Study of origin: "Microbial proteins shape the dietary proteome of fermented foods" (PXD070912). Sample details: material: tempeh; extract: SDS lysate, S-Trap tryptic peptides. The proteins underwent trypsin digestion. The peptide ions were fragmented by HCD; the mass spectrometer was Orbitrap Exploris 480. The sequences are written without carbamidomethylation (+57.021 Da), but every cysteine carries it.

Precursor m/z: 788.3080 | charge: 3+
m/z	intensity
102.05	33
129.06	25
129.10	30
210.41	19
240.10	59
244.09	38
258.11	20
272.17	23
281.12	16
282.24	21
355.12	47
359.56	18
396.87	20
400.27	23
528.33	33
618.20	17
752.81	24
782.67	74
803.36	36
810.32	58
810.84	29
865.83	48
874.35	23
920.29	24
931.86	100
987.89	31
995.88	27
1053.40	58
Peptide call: EQDQDQDEDEDEDEDQPRK, probability 0.90
Monoisotopic mass: 2361.8953 Da | Mass error: +2.9 ppm | Bond coverage: 8 of 18 | Order not fixed by the main ion series: E1-Q2, E8-D15, P17-K19
Fragment assignments: y3 = 400.27, y4 = 528.33, y12(2+) = 752.81, y13(2+) = 810.32, y14(2+) = 874.35, y15(2+) = 931.86, y16(2+) = 995.88, y17(2+) = 1053.40, b2 = 258.11, y1-H2O = 129.10, y14-NH3(2+) = 865.83, b2-H2O = 240.10, b3-H2O = 355.12, a1 = 102.05, int. QD = 244.09